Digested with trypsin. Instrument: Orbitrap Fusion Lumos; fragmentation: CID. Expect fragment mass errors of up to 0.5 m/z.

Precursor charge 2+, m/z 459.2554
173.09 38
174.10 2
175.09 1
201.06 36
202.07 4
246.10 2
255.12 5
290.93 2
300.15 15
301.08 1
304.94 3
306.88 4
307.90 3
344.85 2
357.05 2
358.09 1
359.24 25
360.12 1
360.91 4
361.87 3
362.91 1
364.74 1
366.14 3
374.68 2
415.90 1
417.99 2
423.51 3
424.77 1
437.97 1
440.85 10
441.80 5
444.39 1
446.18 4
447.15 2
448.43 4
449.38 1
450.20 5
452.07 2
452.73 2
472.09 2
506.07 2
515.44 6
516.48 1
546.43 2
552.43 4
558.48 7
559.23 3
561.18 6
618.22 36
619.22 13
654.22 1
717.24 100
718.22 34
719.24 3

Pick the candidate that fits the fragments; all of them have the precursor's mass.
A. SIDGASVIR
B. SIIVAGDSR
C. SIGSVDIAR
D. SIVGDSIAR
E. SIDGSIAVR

Result: D, SIVGDSIAR.

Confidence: near certain, 99%
Fragment annotation: 173.09: a2, 201.06: b2, 246.10: y2, 300.15: b3, 357.05: b4, 359.24: y3 or y7++, 446.18: y4, 450.20: precursor-H2O++, 472.09: b5, 559.23: b6, 561.18: y5, 618.22: y6, 619.22: y6 13C, 717.24: y7, 718.22: y7 13C